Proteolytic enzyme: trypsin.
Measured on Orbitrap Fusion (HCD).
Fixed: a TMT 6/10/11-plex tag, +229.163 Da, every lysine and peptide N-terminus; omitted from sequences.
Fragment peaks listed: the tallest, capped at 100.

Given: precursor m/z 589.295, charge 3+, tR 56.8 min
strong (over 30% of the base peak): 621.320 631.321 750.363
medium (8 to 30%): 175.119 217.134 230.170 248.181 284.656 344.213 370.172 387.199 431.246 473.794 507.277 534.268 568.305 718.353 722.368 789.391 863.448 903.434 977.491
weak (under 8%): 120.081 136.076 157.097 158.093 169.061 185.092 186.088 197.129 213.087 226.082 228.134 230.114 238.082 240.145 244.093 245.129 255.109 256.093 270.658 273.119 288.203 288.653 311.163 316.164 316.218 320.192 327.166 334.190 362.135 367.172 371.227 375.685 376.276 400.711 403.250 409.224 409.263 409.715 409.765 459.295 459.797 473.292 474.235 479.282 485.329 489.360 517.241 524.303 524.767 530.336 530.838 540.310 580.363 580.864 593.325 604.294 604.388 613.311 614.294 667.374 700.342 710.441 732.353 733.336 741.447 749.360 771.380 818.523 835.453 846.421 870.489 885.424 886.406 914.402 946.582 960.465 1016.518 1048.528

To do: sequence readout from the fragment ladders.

From precursor m/z 589.295 and charge 3+, the neutral mass comes to 1764.863 Da.

y series, C-terminal residue first, counted from water plus a proton (19.018):
y1 175.119: +156.101 = R
y3 387.199: +212.080 = tentatively D + P, order unknown
y4 534.268: +147.069 = F
y5 631.321: +97.053 = P
y6 718.353: +87.032 = S
y7 789.391: +71.038 = A
y8 903.434: +114.043 = N
y9 1016.518: +113.084 = L/I
Between the last y ion and the whole peptide (MH+): 749.35 = a gap that this step does not resolve

b ladder, starting at 1.007 for a proton, read from the N-terminus:
b1 344.213: +343.206 = N with the terminal +229.16
b2 507.277: +163.064 = Y
b3 621.320: +114.043 = N
b4 750.363: +129.043 = E
b5 863.448: +113.085 = L/I
b6 977.491: +114.043 = N
b7 1048.528: +71.037 = A

From these steps alone: NYNELNASPF[212.080]R. Each L may be isoleucine.

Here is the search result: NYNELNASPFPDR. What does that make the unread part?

PD weighs 212.080, for the gap of 212.080.
The whole peptide comes to 1764.863 Da, against 1764.863 measured.

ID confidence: very high, 99%
Labelled peaks: {"immonium F": 120.081, "immonium Y": 136.076, "internal SP-CO": 157.097, "y1-NH3+": 158.093, "y1+": 175.119, "internal SP": 185.092, "internal NA": 186.088, "internal PD": 213.087, "internal PF-CO": 217.134, "internal NE-H2O": 226.082, "internal LN": 228.134, "cleaved tag": 230.170, "internal NE": 244.093, "internal PF": 245.129, "y2-NH3+": 273.119, "y5++": 316.164, "a1+": 316.218, "b1+": 344.213, "y3-NH3+": 370.172, "y3+": 387.199, "a2+": 479.282, "b2+": 507.277, "y4-NH3+": 517.241, "y4+": 534.268, "a3+": 593.325, "b3-NH3+": 604.294, "y5-H2O+": 613.311, "y5-NH3+": 614.294, "b3+": 621.320, "y5+": 631.321, "y6-H2O+": 700.342, "y6+": 718.353, "a4+": 722.368, "b4-H2O+": 732.353, "b4-NH3+": 733.336, "b4+": 750.363, "y7-H2O+": 771.380, "y7+": 789.391, "a5+": 835.453, "b5-NH3+": 846.421, "b5+": 863.448, "y8-H2O+": 885.424, "y8-NH3+": 886.406, "y8+": 903.434, "b6-NH3+": 960.465, "b6+": 977.491, "y9+": 1016.518, "b7+": 1048.528}